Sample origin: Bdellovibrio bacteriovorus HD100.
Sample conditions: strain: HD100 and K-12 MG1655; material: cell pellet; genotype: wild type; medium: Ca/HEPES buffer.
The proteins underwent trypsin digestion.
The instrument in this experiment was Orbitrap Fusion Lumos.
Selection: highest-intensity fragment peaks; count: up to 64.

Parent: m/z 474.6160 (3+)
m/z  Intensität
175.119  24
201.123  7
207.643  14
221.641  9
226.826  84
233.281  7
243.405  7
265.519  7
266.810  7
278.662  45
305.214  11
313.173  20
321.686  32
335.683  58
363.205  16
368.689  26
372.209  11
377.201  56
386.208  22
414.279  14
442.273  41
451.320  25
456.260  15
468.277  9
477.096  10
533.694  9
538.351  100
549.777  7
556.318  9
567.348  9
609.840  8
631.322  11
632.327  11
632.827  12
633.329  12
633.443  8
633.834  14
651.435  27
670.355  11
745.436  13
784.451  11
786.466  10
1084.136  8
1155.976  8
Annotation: int. IS (201.12), b1^2 (221.64), b2^2 (278.66), intact tag (305.21), b3^2 (335.68), b4-H2O^2 (377.20), b4^2 (386.21), a1 (414.28), b1 (442.27), y1 (451.32), y2 (538.35), b2 (556.32), y3 (651.44), b3 (670.36)
Top candidate: (tmtpro)-HNNTISK(tmtpro) - 99%
Modifications: a TMTpro tag on the N-terminus and a TMTpro tag on K7 | Elemental formula: C49[13C]14H106N14[15N]4O18 | Precursor mass error: -1.5 ppm | Intensity explained: 50% | Bond coverage: 6 of 6 | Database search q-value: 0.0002 | Protein match: Transcriptional regulator, LysR family (oxyR, Q6MN13) | Neutral mass: 1420.826 Da | Order taken from the database: none